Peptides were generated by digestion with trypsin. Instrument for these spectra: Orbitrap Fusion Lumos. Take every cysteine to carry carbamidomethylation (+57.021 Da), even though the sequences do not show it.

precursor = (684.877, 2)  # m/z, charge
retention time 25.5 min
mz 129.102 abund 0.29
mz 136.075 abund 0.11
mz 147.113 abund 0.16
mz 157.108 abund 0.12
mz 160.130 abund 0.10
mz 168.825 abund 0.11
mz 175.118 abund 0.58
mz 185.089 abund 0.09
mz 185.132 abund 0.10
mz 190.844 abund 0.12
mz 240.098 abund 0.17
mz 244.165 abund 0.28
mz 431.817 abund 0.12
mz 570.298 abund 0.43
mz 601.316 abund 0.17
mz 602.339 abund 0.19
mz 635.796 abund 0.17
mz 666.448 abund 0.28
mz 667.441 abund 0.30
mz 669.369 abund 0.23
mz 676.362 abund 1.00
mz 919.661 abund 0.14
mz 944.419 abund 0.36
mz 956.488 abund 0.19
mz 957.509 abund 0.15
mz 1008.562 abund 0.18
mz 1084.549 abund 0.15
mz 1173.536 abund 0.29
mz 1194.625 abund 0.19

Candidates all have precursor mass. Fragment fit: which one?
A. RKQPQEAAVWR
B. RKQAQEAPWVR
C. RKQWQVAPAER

The answer is A. In terms of matched b and y ions, the counts are 6 for A, 4 for B and 4 for C.

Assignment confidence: 0.99
Annotated peaks:
676.362,precursor-NH3²⁺
175.118,y1
1194.625,b10
956.488,y8
602.339,y5
1008.562,b9
1084.549,y9
157.108,y1-H2O